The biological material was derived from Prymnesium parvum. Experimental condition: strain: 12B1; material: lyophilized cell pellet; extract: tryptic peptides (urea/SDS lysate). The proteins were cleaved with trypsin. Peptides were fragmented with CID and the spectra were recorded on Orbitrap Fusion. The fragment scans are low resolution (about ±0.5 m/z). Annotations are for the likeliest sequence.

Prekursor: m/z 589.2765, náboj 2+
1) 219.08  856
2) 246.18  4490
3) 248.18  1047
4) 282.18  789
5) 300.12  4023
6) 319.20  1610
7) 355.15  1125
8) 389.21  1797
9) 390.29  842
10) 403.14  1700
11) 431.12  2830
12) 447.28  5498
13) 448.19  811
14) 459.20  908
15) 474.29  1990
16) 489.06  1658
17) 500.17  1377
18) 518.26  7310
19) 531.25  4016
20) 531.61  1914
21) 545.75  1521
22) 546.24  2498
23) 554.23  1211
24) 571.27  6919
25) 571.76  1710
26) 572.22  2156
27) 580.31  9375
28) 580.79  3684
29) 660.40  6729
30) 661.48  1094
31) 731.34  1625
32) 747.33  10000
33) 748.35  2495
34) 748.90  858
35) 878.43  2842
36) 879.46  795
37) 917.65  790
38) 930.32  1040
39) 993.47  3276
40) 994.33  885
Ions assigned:
248.18 → y2
319.20 → y3
390.29 → y4
447.28 → y5
518.26 → y6
660.40 → y8
747.33 → y9
878.43 → y10
993.47 → y11
546.24 → y12^2
300.12 → b3
431.12 → b4
731.34 → b8
930.32 → b11
282.18 → b3-18
500.17 → b5-18
571.27 → b6-18
403.14 → a4
580.31 → p-18^2
448.19 → y5 isotope
661.48 → y8 isotope
748.35 → y9 isotope
879.46 → y10 isotope
994.33 → y11 isotope
Match: SPDMSAAAGAATK
Confidence in the match: almost certain
Close rivals: nothing close
Mods: none
Formula: C47H80N14O19S
Precursor mass error: -5.1 ppm
Intensity explained: 72%
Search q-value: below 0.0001
Protein: LOV domain-containing protein (AB1Y20_009768, A0AB34K2J2)
Observed mass: 1176.538 Da
Residues whose order the peaks leave open: T12-K13